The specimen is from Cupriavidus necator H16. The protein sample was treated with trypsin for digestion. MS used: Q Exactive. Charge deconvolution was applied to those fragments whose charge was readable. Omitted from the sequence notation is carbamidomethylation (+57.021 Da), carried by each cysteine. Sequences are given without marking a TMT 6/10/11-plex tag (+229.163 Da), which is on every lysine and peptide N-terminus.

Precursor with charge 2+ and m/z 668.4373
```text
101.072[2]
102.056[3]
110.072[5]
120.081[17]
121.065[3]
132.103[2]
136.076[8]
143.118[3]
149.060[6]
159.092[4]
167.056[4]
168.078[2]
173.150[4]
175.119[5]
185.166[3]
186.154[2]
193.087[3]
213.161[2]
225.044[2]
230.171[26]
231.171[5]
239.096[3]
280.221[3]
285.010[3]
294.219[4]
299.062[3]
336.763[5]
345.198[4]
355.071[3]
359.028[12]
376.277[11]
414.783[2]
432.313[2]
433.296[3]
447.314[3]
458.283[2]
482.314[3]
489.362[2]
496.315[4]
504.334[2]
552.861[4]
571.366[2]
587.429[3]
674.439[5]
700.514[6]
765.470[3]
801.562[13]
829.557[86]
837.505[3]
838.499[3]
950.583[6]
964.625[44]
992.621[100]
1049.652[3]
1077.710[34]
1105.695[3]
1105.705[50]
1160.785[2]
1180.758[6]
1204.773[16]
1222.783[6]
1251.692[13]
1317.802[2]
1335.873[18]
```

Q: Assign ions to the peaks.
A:
y(1) 132.10
y(2) 231.17
b(1) 587.43
b(2) 700.51
b(3) 829.56
b(4) 992.62
b(5) 1105.71
b(6) 1204.77
y(2)-18 213.16
a(3) 801.56
a(4) 964.63
a(5) 1077.71
parent 1335.87
imm(E) 102.06
imm(Y) 136.08
cleaved tag 230.17

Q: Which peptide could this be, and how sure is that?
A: KIEYIVL
How sure: 98%

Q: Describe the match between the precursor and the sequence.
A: Theoretical m/z 668.4362; mass error +1.6 ppm.

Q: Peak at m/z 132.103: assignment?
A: At m/z 132.103: y(1), corresponding to the last residue (L), charge 1+.